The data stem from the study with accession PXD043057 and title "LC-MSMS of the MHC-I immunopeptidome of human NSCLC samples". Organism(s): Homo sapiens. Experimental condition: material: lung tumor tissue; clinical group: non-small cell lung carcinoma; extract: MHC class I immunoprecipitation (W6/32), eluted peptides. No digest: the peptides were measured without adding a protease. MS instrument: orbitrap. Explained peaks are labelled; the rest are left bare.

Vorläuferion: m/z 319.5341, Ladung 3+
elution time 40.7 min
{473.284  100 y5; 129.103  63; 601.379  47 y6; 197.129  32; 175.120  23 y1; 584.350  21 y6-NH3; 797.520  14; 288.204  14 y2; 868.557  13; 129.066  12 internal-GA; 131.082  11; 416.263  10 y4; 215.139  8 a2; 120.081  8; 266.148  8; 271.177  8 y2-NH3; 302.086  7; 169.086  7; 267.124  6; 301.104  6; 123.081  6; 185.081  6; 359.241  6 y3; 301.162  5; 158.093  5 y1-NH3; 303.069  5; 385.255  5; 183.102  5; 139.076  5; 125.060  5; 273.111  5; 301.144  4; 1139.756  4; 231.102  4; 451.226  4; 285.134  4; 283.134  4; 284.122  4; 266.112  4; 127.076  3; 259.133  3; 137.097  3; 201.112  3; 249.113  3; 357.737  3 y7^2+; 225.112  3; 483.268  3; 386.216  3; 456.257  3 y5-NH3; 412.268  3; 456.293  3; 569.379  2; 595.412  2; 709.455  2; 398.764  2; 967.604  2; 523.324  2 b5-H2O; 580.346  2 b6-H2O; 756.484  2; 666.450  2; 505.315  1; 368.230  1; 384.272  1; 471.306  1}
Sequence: EIIKGGALR
Confidence in the match: almost certain
Mass error: -1.0 ppm | Explained intensity: 46% | Cleavages seen: 7 of 8 | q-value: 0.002 | Species: Homo sapiens | Order taken from the database: E1-I2